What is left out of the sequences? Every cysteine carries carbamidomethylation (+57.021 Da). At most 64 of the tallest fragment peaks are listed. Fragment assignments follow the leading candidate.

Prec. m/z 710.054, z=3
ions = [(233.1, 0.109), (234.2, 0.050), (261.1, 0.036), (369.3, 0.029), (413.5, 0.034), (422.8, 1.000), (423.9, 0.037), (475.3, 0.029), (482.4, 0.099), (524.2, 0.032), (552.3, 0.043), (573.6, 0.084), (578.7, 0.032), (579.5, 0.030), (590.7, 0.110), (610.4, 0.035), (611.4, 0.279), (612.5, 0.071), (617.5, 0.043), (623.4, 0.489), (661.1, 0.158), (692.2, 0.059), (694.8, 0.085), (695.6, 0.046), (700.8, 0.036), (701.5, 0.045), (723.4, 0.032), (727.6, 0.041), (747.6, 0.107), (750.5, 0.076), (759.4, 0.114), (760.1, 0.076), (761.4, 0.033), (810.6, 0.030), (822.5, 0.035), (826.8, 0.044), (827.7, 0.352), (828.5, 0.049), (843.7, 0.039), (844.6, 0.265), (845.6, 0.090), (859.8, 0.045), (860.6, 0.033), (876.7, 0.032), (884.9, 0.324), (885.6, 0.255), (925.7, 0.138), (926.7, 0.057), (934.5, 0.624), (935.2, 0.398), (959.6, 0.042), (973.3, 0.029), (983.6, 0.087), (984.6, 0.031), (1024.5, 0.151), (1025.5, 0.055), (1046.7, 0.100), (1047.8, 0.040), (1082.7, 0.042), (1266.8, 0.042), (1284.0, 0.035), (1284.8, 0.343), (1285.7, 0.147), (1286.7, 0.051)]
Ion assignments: b2+ (261.1), y3+ (369.3), y7++ (422.8), b4+ (475.3), y4+ (482.4), y10++ (573.6), y15+++ (590.7), b5+ or y5+ (611.4), y16+++ (623.4), y17+++ (661.1), y12++ (694.8), b6-NH3+ (723.4), y6+ (747.6), y13++ or b13++ (759.4), y14++ (827.7), y7+ (844.6), y7+ iso1 (845.6), y15++ (884.9), y16-H2O++ (925.7), y16++ (934.5), y8+ (959.6), b8+ (983.6), b8+ iso1 (984.6), y9+ (1046.7), y9+ iso1 (1047.8), b9+ (1082.7), b11-H2O+ (1266.8), b11+ (1284.8), b11+ iso1 (1285.7)
Hits: {"FIVDK[+8.0142]ENEVSDPK[+8.0142]ELIAR[+10.0083]": "99%"}
Mods: a heavy SILAC label on K5, a heavy SILAC label on K13 and a heavy SILAC label on R18
Monoisotopic mass: 2127.1422 Da
Matched intensity: 70%
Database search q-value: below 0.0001
Source protein: Cell division protein FtsA (ftsA, P63764)
Species: Staphylococcus aureus
Order not fixed by the main ion series: K5-E6, N7-E8, K13-E14, I16-R18

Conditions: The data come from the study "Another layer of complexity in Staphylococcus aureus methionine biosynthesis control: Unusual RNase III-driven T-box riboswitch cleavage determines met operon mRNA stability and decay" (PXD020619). The sample analysed here came from Staphylococcus aureus subsp. aureus str. Newman. Proteins were subjected to digestion with trypsin. For these spectra the fragmentation method was CID. The fragment scans are low resolution (about ±0.5 m/z).